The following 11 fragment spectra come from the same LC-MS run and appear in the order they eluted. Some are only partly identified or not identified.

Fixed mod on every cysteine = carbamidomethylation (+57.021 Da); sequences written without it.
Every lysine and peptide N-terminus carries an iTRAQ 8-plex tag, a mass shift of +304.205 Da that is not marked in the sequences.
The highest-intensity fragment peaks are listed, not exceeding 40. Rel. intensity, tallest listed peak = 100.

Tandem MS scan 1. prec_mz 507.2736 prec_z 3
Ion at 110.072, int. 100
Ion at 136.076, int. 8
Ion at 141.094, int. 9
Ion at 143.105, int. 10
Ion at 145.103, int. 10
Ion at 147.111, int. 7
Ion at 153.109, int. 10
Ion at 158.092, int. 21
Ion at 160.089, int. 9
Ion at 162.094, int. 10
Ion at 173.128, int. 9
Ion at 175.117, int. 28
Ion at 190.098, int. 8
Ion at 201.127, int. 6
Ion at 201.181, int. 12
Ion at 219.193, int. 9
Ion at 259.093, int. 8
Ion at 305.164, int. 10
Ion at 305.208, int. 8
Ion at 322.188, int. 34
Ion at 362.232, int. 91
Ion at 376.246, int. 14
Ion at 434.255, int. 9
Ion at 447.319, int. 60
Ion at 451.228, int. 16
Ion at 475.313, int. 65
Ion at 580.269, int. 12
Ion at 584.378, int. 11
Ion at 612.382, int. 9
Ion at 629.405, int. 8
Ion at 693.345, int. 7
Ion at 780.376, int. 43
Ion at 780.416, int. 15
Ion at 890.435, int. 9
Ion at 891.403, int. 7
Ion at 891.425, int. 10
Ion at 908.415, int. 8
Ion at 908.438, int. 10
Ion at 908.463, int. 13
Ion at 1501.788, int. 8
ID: GLHQSIEEFR (99%)
Modifications: only the fixed ones
Formula: C60[13C]7H106N19[15N]O20
Calculated mass: 1518.8097 Da
Intensity explained: 72%
Fragment ions:
mz,ion
110.072,H immonium
158.092,y1-NH3
175.117,y1
305.164,y2-NH3
305.208,intact tag
322.188,y2
362.232,b1
447.319,a2
451.228,y3
475.313,b2
580.269,y4
584.378,a3
612.382,b3
693.345,y5
780.376,y6
890.435,y7-H2O
891.425,y7-NH3
908.438,y7

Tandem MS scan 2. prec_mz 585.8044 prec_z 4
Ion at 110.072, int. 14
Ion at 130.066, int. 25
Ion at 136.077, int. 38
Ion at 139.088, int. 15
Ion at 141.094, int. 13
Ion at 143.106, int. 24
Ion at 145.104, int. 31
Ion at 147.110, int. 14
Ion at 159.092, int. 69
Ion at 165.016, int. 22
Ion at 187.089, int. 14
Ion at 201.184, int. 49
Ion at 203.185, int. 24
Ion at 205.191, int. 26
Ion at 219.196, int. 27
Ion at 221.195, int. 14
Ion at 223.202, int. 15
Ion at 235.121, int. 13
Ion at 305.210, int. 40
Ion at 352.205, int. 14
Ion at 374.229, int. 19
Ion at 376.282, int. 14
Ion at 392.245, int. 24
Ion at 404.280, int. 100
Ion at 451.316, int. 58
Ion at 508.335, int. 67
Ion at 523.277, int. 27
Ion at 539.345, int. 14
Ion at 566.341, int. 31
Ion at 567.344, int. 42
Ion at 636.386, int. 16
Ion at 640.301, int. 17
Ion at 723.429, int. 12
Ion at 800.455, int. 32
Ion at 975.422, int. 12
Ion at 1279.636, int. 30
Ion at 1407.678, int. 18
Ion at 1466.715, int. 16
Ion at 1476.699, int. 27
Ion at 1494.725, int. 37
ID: VYWETGAQITSPHDK (80%); VYWDNGAQITSPHDK at M+1 (10%)
More than one peptide fits the precursor and some of the fragments.
Fragment ions for the leading candidate:
mz,ion
110.072,H immonium
136.077,Y immonium
159.092,W immonium
305.210,intact tag
352.205,y3++
376.282,a1
404.280,b1
451.316,y1
539.345,a2
566.341,y2
567.344,b2
800.455,y4

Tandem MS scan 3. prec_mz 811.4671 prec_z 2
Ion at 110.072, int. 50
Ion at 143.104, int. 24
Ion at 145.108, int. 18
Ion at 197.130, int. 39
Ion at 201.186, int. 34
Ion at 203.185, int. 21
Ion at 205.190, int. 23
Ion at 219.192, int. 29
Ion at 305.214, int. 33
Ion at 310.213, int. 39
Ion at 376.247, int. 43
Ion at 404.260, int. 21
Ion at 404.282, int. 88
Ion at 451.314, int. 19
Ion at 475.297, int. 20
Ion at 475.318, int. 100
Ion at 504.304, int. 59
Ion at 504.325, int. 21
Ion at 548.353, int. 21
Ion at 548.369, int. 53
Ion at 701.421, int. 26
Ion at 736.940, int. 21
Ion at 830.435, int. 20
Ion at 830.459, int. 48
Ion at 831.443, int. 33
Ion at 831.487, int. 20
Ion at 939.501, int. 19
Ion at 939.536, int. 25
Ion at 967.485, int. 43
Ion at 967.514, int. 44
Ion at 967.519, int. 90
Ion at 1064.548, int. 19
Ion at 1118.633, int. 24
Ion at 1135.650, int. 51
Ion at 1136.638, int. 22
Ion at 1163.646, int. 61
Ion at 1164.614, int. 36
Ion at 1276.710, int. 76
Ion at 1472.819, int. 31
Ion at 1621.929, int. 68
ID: AQPWWTPK (90%)
Modifications: only the fixed ones
Formula: C64[13C]14H116N18[15N]2O17
Calculated mass: 1620.9238 Da
Intensity explained: 11%
Fragment ions:
mz,ion
376.247,b1
451.314,y1
504.304,b2
548.369,y2

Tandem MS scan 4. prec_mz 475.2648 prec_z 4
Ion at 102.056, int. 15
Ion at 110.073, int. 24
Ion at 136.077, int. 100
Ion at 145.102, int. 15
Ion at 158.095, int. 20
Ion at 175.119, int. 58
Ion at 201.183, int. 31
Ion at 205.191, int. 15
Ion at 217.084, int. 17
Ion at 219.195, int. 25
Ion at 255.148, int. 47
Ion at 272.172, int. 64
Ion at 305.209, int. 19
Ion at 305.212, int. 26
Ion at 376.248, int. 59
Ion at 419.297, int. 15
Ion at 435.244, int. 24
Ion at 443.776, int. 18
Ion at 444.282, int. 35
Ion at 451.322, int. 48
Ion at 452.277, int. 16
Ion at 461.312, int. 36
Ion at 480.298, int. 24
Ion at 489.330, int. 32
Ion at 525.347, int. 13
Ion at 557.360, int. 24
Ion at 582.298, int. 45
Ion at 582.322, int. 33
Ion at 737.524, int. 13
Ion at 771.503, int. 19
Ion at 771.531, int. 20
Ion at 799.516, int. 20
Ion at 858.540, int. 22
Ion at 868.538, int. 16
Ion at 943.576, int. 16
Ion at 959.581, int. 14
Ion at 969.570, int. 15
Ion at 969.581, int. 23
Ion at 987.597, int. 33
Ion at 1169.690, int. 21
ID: RIPQSTLSEFYPR (99%)
Modifications: only the fixed ones
Formula: C79[13C]7H136N23[15N]O24
Calculated mass: 1897.0365 Da
Intensity explained: 50%
Fragment ions:
mz,ion
102.056,E immonium
136.077,Y immonium
158.095,y1-NH3
175.119,y1
217.084,SE internal
255.148,y2-NH3
272.172,y2
305.212,intact tag
443.776,b5++
461.312,b1
582.298,y4
799.516,b4
868.538,b5-H2O
969.581,b6-H2O
987.597,b6
1169.690,b8-H2O

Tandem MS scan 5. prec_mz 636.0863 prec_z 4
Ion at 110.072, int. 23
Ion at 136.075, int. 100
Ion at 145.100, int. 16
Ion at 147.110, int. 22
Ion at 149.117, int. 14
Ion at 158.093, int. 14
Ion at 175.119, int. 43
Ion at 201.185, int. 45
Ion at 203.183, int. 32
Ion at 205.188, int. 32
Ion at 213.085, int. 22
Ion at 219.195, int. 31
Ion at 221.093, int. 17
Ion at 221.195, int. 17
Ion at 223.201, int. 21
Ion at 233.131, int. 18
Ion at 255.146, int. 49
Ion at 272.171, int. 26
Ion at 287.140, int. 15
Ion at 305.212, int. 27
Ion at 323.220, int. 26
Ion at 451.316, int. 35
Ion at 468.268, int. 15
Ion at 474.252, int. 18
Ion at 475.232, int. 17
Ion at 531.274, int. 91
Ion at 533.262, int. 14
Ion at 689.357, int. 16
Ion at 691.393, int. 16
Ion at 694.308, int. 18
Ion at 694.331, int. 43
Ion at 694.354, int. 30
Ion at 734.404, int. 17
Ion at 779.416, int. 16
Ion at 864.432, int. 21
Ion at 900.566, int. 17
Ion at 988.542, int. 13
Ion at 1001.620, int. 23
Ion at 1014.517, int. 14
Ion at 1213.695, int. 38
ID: YKTPDFESTGLYGAMPR (99%)
Modifications: only the fixed ones
Formula: C101[13C]14H177N27[15N]2O33S
Calculated mass: 2540.3195 Da
Intensity explained: 52%
Fragment ions:
mz,ion
136.075,Y immonium
158.093,y1-NH3
175.119,y1
213.085,PD internal
221.093,YG internal
255.146,y2-NH3
272.171,y2
305.212,intact tag
468.268,b1
474.252,y4
531.274,y5
694.331,y6
864.432,y8
900.566,b2
1001.620,b3
1213.695,b5

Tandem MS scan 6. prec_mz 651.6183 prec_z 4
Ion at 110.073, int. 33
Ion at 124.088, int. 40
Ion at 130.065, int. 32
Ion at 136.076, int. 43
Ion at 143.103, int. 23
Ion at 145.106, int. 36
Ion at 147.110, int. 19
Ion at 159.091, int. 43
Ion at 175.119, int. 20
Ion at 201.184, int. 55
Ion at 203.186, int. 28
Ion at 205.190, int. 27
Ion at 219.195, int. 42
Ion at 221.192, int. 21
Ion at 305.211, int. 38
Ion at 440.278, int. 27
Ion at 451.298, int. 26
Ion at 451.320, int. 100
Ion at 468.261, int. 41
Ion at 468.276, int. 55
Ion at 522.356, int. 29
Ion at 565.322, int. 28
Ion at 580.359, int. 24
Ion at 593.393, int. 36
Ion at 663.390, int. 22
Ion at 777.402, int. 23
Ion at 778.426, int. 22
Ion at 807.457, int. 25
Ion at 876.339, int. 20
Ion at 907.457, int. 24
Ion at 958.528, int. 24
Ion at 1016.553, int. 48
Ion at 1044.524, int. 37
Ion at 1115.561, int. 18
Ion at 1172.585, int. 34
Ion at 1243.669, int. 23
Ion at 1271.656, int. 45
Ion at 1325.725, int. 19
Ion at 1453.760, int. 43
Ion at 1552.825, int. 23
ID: GTLSDEHAGVISVLAQQAAK (99%)
Modifications: only the fixed ones
Formula: C99[13C]14H191N31[15N]2O36
Calculated mass: 2602.4540 Da
Intensity explained: 38%
Fragment ions:
mz,ion
110.073,H immonium
305.211,intact tag
451.320,y1
522.356,y2
593.393,y3
663.390,b4
778.426,b5
907.457,b6
1044.524,b7
1115.561,b8
1172.585,b9
1271.656,b10
1453.760,b12-H2O
1552.825,b13-H2O

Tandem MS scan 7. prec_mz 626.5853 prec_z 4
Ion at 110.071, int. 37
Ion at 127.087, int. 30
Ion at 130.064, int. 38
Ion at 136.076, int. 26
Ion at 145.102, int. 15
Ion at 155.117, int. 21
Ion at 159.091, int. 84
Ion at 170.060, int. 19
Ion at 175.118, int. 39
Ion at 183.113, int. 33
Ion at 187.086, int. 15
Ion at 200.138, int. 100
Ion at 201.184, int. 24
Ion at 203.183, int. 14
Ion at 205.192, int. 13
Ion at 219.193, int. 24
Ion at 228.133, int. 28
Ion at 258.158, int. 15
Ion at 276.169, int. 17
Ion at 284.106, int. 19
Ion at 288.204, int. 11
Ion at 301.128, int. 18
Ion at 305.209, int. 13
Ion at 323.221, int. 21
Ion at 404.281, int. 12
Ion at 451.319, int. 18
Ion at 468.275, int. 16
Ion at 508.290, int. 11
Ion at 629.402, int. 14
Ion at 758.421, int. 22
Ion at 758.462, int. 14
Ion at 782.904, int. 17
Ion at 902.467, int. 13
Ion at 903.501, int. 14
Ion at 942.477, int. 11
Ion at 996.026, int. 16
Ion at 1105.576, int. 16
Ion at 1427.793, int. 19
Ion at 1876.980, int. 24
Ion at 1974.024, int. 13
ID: NLVWNAGALHYSDEVEIIR (60%)
Fragment ions:
mz,ion
110.071,H immonium
136.076,Y immonium
159.091,W immonium
175.118,y1
288.204,y2
629.402,y5
942.477,y8-H2O
1974.024,b15

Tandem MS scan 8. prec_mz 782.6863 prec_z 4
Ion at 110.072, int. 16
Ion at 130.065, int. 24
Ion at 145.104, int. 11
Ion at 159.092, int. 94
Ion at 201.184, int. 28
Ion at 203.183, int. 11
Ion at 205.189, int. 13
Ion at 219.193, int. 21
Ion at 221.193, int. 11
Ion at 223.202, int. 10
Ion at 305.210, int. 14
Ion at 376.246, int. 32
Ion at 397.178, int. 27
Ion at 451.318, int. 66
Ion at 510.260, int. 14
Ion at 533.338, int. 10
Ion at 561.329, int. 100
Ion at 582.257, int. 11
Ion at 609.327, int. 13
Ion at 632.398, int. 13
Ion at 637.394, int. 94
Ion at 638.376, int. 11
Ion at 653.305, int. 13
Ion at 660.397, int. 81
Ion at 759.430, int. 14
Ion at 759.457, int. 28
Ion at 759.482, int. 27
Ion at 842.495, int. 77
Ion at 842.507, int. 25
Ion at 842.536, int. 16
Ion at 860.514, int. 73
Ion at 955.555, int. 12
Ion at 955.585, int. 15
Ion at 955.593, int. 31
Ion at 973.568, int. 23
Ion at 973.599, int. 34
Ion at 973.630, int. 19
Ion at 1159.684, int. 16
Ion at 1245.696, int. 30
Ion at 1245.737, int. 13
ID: AGQVVTIWAAGAGATHSPPSDLVWK (90%)
Modifications: only the fixed ones
Formula: C129[13C]14H223N37[15N]2O39
Calculated mass: 3126.7076 Da
Intensity explained: 63%
Fragment ions:
mz,ion
110.072,H immonium
159.092,W immonium
305.210,intact tag
376.246,b1
451.318,y1
533.338,a3
561.329,b3
609.327,PPSDLV internal
632.398,a4
637.394,y2
660.397,b4
759.457,b5
842.507,b6-H2O
860.514,b6
955.585,b7-H2O
973.599,b7
1159.684,b8
1245.696,y8

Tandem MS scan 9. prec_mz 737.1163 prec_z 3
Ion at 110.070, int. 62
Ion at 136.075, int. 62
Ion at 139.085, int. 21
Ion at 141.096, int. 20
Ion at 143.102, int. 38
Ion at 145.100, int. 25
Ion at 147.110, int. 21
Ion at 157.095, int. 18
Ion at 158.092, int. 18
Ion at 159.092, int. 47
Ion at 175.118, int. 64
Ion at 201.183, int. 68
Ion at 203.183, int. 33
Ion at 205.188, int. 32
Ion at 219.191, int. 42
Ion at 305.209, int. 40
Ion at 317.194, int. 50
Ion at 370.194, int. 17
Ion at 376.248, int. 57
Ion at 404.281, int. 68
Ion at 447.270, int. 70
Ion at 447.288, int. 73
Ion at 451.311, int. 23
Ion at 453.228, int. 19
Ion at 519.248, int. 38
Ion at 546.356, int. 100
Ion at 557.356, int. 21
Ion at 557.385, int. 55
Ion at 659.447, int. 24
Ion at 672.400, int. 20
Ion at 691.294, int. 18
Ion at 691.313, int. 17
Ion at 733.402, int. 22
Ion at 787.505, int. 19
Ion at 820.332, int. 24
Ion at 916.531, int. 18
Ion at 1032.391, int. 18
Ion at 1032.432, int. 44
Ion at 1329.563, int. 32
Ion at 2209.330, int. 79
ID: VTTVTEIGKDVIGLR (90%)
Modifications: only the fixed ones
Formula: C84[13C]14H173N25[15N]2O29
Calculated mass: 2208.3303 Da
Intensity explained: 20%
Fragment ions:
mz,ion
158.092,y1-NH3
175.118,y1
404.281,b1
557.385,y5
672.400,y6
2209.330,p

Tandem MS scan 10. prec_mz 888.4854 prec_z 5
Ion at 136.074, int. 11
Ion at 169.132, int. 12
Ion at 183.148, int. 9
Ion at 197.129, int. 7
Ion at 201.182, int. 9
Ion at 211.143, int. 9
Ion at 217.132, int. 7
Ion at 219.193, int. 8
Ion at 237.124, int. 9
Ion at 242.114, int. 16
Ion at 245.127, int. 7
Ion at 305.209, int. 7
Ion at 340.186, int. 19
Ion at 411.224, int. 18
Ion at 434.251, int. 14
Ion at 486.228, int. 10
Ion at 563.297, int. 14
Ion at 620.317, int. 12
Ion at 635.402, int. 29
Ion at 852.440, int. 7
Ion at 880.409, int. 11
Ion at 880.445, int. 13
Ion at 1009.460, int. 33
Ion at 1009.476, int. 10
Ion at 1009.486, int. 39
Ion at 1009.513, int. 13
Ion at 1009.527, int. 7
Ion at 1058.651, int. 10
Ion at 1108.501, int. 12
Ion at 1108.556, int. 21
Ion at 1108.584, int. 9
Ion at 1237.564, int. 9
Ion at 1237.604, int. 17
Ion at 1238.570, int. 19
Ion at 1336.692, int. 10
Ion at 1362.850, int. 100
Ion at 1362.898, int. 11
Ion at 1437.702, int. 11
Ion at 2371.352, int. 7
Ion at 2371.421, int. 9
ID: EEGPYEVEVTYDGVPVPGSPFPLEALPPTKPSK (90%)
Modifications: only the fixed ones
Formula: C184[13C]21H317N44[15N]3O61
Calculated mass: 4437.3764 Da
Intensity explained: 62%
Fragment ions:
mz,ion
136.074,Y immonium
169.132,VP-CO internal
183.148,PL-CO internal
197.129,VP internal
211.143,PL internal
217.132,PF-CO internal
242.114,PGS internal
245.127,PF internal
305.209,intact tag
340.186,PLE internal
411.224,PLEA internal
434.251,b1
563.297,b2
620.317,b3
635.402,y3
852.440,a5
880.445,b5
1009.476,b6
1108.556,b7
1237.604,b8
1362.850,y7
1437.702,b10
2371.352,y17

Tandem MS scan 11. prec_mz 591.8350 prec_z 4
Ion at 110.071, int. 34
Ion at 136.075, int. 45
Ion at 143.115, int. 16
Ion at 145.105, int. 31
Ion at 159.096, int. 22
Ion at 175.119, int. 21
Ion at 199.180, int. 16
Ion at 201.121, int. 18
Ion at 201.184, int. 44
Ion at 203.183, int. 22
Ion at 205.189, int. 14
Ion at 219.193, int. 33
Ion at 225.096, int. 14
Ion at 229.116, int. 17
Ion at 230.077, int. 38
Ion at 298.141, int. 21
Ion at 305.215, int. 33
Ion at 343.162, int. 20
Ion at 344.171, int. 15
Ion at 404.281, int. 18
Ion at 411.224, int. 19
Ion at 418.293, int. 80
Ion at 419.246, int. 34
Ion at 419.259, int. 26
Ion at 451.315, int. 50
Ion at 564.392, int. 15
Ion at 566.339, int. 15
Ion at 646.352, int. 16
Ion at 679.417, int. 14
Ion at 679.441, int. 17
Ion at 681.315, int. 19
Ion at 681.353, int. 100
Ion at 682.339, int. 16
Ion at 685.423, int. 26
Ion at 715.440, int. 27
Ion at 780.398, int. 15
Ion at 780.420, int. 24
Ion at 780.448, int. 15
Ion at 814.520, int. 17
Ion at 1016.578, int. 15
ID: NFDVIDNLIISHDLK (90%)
Modifications: only the fixed ones
Formula: C93[13C]14H174N26[15N]2O31
Calculated mass: 2363.3310 Da
Intensity explained: 30%
Fragment ions:
mz,ion
110.071,H immonium
305.215,intact tag
343.162,IDN internal
419.259,b1
451.315,y1
564.392,y2
679.441,y3
681.353,b3
780.420,b4

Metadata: Taxonomy: Felis catus. The sample: time: 7 days post-infection. Enzyme used for proteolysis: trypsin. Measurements were performed with TripleTOF 5600 as the instrument.